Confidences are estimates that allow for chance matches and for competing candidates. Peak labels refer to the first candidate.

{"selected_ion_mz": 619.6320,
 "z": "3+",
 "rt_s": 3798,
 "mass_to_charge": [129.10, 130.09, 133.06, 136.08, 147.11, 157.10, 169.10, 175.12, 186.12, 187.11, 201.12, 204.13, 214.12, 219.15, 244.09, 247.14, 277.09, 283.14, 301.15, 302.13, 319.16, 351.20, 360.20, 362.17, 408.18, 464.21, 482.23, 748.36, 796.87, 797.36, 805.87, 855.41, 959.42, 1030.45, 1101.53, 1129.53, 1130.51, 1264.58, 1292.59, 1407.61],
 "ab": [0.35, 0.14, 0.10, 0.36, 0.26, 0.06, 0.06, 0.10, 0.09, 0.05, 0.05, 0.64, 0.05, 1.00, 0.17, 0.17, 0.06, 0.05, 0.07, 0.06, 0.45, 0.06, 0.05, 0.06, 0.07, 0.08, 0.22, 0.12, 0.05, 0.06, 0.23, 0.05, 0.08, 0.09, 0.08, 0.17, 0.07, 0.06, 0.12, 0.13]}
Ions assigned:
y1 147.11
y2 204.13
y3 319.16
y4 482.23
y14++ 748.36
y15++ 805.87
y16++ 855.41
b2 247.14
b3 362.17
y1-H2O 129.10
y1-NH3 130.09
y2-H2O 186.12
y2-NH3 187.11
y3-H2O 301.15
y4-H2O 464.21
y15-H2O++ 796.87
y15-NH3++ 797.36
a2 219.15
immonium Y 136.08
Candidate: FVDSSGNLRNDAVYN(+0.98)GK
Certainty: 0.90
Competing matches: nothing close
Modified residues: deamidation on N15
Molecular formula: C79H121N23O29
Protein match: EGF-like domain-containing protein (kola-2, Q21850)
Organism: Caenorhabditis elegans
Precursor neutral mass: 1855.874 Da
Residues whose order the peaks leave open: S4-V13

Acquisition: The study's record names Caenorhabditis elegans and Homo sapiens. Proteolytic enzyme: trypsin. Fragmentation: HCD; instrument: Q Exactive HF.